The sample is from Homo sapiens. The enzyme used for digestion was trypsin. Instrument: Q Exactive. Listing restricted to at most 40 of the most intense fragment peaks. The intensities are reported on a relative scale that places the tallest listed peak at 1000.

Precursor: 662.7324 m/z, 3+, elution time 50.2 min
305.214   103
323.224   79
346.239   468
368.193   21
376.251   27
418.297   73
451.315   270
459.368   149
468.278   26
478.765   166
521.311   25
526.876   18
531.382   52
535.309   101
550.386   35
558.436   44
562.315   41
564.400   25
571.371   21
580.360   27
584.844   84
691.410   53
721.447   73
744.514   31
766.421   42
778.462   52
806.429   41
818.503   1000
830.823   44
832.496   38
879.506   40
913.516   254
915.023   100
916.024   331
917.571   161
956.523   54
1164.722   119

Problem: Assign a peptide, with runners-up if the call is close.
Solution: (tmtpro)-LIC(cam)QHIVPGNVK(tmtpro)
Match probability: 0.99

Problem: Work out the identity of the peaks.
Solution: tag ion (305.21), internal-VPGN (368.19), b1 (418.30), y1 (451.32), b5^2 (478.77), b2 (531.38), b6^2 (535.31), y2 (550.39), b7^2 (584.84), b3 (691.41), y4 (721.45), y5 (818.50), y6 (917.57), b5 (956.52)

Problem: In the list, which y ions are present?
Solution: y1, y2, y4, y5 and y6.

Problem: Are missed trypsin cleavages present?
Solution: Missed cleavages: none.

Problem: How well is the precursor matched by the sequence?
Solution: Against the calculated m/z of 662.7320, the error is +0.6 ppm.

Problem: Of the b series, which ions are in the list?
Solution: b1, b2, b3, b5, b6 and b7.